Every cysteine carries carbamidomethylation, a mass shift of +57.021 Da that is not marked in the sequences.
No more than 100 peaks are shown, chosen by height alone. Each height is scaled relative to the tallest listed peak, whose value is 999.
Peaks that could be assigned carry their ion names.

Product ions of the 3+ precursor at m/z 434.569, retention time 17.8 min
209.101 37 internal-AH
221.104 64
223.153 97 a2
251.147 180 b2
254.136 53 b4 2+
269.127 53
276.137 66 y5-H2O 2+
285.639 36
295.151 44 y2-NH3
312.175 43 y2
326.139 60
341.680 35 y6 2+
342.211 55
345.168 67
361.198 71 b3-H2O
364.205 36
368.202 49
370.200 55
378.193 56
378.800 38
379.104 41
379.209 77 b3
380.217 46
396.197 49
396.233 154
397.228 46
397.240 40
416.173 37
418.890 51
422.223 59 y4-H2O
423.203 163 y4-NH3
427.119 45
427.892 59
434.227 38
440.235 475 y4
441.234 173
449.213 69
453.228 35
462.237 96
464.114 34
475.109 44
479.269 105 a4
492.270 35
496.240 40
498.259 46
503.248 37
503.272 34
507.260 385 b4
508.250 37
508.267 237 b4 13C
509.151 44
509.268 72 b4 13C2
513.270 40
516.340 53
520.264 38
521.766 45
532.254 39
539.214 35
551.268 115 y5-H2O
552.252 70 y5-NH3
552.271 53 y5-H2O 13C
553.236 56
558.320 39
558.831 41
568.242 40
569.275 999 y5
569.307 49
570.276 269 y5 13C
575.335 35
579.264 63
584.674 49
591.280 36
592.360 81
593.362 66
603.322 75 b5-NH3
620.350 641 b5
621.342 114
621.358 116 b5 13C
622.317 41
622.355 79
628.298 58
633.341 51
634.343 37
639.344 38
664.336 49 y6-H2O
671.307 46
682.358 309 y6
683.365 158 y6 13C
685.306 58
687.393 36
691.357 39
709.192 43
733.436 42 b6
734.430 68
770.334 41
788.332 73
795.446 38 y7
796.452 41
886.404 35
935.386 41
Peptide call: HLQQLIEGAHR 0.99
Theoretical neutral mass: 1300.7000 Da; Intensity explained: 58%; Backbone bonds with an ion: 7 of 10; Protein match: Nesprin-1 (SYNE1, Q8NF91); Neutral mass: 1300.685 Da; Order taken from the database: H1-L2, G8-A9, H10-R11

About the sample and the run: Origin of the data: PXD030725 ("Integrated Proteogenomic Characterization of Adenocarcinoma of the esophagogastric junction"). Sample species: Homo sapiens. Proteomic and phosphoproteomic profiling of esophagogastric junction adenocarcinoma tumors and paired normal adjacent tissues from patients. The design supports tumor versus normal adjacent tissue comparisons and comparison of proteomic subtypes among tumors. The sample: material: esophagogastric junction tissue. The protease here was trypsin. Which instrument? autoflex.